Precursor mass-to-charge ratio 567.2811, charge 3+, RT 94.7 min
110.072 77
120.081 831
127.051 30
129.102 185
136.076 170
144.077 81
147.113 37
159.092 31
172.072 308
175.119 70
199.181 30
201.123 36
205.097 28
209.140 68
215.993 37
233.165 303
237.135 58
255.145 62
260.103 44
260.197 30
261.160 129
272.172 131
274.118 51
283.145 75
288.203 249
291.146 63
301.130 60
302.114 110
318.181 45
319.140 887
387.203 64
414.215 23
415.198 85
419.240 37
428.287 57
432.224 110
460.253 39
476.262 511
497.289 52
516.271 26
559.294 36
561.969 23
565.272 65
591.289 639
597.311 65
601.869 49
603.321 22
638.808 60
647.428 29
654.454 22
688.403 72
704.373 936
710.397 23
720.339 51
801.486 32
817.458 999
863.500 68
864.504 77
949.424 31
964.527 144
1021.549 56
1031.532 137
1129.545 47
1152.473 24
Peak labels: [(175.12, "y1 +R"), (288.20, "y2 +I"), (460.25, "y4 +GD"), (597.31, "y5 +H"), (710.40, "y6 +L"), (1129.55, "y9 +SNW[Dioxidation]"), (565.27, "y9++"), (638.81, "y10++ +F"), (720.34, "y11++ +Y"), (261.16, "b2 +FL"), (233.17, "a2"), (110.07, "Imm-H"), (120.08, "Imm-F"), (136.08, "Imm-Y"), (159.09, "Imm-W")]
Peptide call: FLYFSNW[Dioxidation]LHGDIR, probability 70%

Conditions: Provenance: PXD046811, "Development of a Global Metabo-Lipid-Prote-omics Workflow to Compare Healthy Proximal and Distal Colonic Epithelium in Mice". Taxon: Mus musculus. Protease: trypsin. Run on Q Exactive HF-X, fragmented with HCD.